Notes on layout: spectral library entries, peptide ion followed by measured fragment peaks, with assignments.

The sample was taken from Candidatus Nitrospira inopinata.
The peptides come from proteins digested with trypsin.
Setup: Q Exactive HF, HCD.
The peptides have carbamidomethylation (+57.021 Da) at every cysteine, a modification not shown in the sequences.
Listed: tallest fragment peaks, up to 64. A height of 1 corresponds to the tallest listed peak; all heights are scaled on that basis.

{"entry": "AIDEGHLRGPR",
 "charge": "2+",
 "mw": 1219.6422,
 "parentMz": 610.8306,
 "x": [86.10,101.07,110.07,112.09,113.07,115.09,129.10,152.70,152.71,157.11,157.13,175.12,181.07,185.13,209.10,209.14,272.17,300.16,329.19,343.16,359.71,368.22,388.22,396.73,443.74,452.25,452.74,461.26,468.27,499.76,510.26,518.77,547.30,566.80,568.30,580.81,581.28,581.35,588.81,589.82,592.27,593.32,593.81,595.28,601.83,602.32,605.29,605.63,623.28,675.31,718.41,736.36,775.44,779.36,837.90,892.47,904.47,927.49,976.50,998.53,1019.50,1036.53,1063.57,1064.55],
 "I": [0.10,0.06,0.19,0.06,0.04,0.03,0.07,0.04,0.03,0.05,0.25,0.20,0.03,0.08,0.03,0.04,0.04,0.06,0.15,0.03,0.04,0.05,0.05,0.41,0.04,0.07,0.09,1.00,0.05,0.04,0.12,0.12,0.06,0.03,0.06,0.08,0.07,0.05,0.04,0.04,0.04,0.07,0.04,0.03,0.12,0.35,0.09,0.07,0.04,0.03,0.04,0.03,0.07,0.03,0.03,0.04,0.04,0.03,0.03,0.03,0.11,0.03,0.03,0.07],
 "assignment": ["immonium L/I","","immonium H","immonium R-NH3","","","","","","y1-H2O","a2","y1","","b2","","","y2","b3","y3","","y6-NH3++","y6++","y7-NH3++","y7++","","y8-H2O++","y8-NH3++","y8++","y4-NH3","","y9-NH3++","y9++","","y10-NH3++","","","","y5-NH3","","","","","","a6","parent-H2O++","parent-NH3++","","","b6","","y6-NH3","b7","y7-NH3","","","b8","y8-NH3","","","","y9-NH3","y9","",""]}
Certainty: high

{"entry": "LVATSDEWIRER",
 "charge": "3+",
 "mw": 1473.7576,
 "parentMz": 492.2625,
 "x": [102.06,110.07,112.05,112.09,115.05,115.09,116.07,120.08,127.09,129.10,136.08,143.08,143.12,145.10,155.08,158.09,159.09,160.04,161.09,171.11,173.09,175.12,178.05,185.17,186.09,203.06,210.03,212.04,213.16,217.14,229.12,240.02,241.00,242.11,284.17,303.42,304.16,380.22,399.73,435.73,442.27,443.24,444.74,455.19,502.25,545.77,556.32,587.29,592.28,596.29,609.80,622.81,631.81,672.34,681.35,742.40,783.36,798.46,871.44,986.47,1060.51,1073.50,1088.51,1106.51],
 "I": [0.02,0.08,0.01,0.03,0.03,0.03,0.04,0.04,0.04,0.04,0.05,0.02,0.03,0.05,0.02,0.02,0.04,0.02,0.02,0.03,0.05,0.19,0.10,0.58,0.02,0.02,0.08,0.02,0.15,0.02,0.02,0.04,0.02,0.02,0.02,0.03,0.02,0.07,0.02,0.03,0.02,0.05,0.25,0.02,0.03,0.06,0.05,0.02,0.02,0.16,0.02,0.11,1.00,0.02,0.17,0.05,0.02,0.03,0.02,0.02,0.02,0.05,0.03,0.02],
 "assignment": ["immonium E","","","immonium R-NH3","","","","","","","","","int VA-CO","int AT-CO","int AT-H2O","y1-NH3","immonium W","","","int VA","int AT","y1","","a2","","","","","b2","","","","","","","","y2","y5++","","y6-H2O++","","y3-NH3","y6++","","y7++","y8++","y4-NH3","y9-H2O++","","y9++","","y10-H2O++","y10++","y11-H2O++","y11++","y5-NH3","","","y6-NH3","y7-NH3","","y8-NH3","",""]}
Certainty: high

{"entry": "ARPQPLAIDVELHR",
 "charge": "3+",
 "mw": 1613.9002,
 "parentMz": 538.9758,
 "x": [115.09,120.08,129.10,157.13,158.09,163.09,175.12,178.05,183.15,185.13,187.11,191.08,211.12,226.12,227.13,228.15,229.12,275.66,312.18,318.20,327.19,332.20,358.19,367.72,379.69,416.26,425.26,453.26,500.19,508.71,517.22,517.79,521.20,529.72,530.21,530.78,531.29,554.31,559.32,619.32,635.40,647.32,653.37,658.39,661.33,662.33,663.40,682.84,694.35,706.44,715.37,734.43,741.35,758.38,768.40,775.41,819.38,819.52,833.43,847.52,881.49,903.47,952.52,962.54],
 "I": [0.08,0.17,0.13,0.16,0.10,0.20,0.92,0.13,0.10,0.07,0.11,0.16,0.11,0.12,0.11,0.08,0.10,0.51,0.14,0.32,0.08,0.15,0.25,0.22,0.30,0.43,0.38,1.00,0.10,0.13,0.08,0.96,0.11,0.13,0.21,0.62,0.08,0.48,0.11,0.08,0.11,0.10,0.50,0.07,0.09,0.48,0.32,0.11,0.21,0.29,0.19,0.77,0.08,0.22,0.94,0.14,0.07,0.09,0.18,0.15,0.34,0.14,0.38,0.30],
 "assignment": ["","","","int LA-CO","y1-NH3","","y1","","","int LA","","","b2-NH3","int PQ","b4++","b2","int ID","b5++","y2","","y5++","b6++","","b7++","","","y3","b4","","","","","","","","","","y4","","","a6","","y5","","","","b6","","","a7","","b7","","","y6","","","a8","","b8","y7","","y8","b9"]}
Certainty: high

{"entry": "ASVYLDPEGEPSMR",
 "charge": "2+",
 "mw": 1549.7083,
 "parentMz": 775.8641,
 "x": [110.07,116.07,127.09,129.10,136.08,141.07,158.09,159.08,175.12,178.05,183.15,187.11,210.03,227.10,235.14,240.13,249.16,258.15,263.14,277.16,326.21,332.16,350.17,353.22,355.16,376.19,376.22,392.18,393.21,403.20,413.17,417.21,421.21,445.25,451.71,465.17,473.22,482.20,489.27,490.25,499.26,501.29,506.30,516.28,550.84,581.27,658.43,676.31,686.41,706.39,758.40,805.35,834.44,884.39,885.38,902.40,999.42,1000.41,1001.58,1017.43,1027.55,1044.58,1130.52,1293.58],
 "I": [0.02,0.02,0.05,0.03,0.18,0.01,0.01,0.03,0.07,0.02,0.01,0.01,0.02,0.02,0.05,0.29,0.08,0.12,0.05,0.05,0.02,0.03,0.03,0.01,0.01,0.02,0.01,0.09,0.06,0.01,0.02,0.02,0.06,0.02,0.07,0.01,0.04,0.02,0.01,0.19,0.01,0.02,0.02,0.01,0.01,0.02,0.02,0.12,0.01,0.02,0.02,0.04,0.01,0.03,0.02,1.00,0.01,0.02,0.03,0.23,0.01,0.05,0.12,0.08],
 "assignment": ["","","","","immonium Y","b2-H2O","y1-NH3","b2","y1","","","int SV","","int PE","int VY-CO","b3-H2O","int YL-CO","b3","int VY","int YL","","int SVY-H2O","int SVY","","","","int VYL","int YLD","a4","b4-H2O","int PEGE","","b4","","y8++","","y4-NH3","","","y4","","","","b5-H2O","","","","y6","","","","y7","","y8-H2O","y8-NH3","y8","y9-H2O","y9-NH3","","y9","","","y10","y11"]}
Certainty: high